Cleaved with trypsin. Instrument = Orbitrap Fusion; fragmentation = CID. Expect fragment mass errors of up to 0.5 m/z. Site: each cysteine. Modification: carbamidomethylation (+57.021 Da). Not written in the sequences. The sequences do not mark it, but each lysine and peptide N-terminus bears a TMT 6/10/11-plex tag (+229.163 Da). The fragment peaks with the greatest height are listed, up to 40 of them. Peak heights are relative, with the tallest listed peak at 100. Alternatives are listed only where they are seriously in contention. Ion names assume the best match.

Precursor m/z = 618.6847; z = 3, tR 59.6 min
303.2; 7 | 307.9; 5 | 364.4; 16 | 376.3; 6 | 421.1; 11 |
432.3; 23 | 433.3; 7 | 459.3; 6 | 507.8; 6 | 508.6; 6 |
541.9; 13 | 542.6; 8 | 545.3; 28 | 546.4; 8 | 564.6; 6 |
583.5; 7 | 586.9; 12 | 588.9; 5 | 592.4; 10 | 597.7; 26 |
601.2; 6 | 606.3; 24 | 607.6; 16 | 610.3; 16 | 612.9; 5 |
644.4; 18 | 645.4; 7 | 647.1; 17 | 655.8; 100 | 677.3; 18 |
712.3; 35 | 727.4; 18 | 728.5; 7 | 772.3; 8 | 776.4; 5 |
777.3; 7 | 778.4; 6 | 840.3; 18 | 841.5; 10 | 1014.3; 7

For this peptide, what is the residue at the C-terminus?
Arginine (R)

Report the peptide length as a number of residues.
13 residues.

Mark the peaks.
303.2 y2, 364.4 b4 2+, 432.3 y3, 433.3 y3 13C, 507.8 y8 2+, 541.9 b7 2+, 545.3 y4, 546.4 y4 13C, 564.6 y9 2+, 606.3 b8 2+, 644.4 y5, 645.4 y5 13C, 655.8 b9 2+, 712.3 b10 2+, 727.4 b4, 728.5 b4 13C, 772.3 y6, 776.4 b11 2+, 840.3 b12 2+ or b5

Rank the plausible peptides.
* QQQLLNQQVLEQR: near certain, 99%

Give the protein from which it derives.
Regulatory factor X-associated protein (RFXAP, O00287), residues 251 to 263.

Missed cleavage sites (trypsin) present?
Zero.

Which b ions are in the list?
b4, b7, b8, b9, b10 and b11.

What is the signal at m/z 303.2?
That peak, m/z 303.2, is y2: the last 2 residues (QR), charge 1+.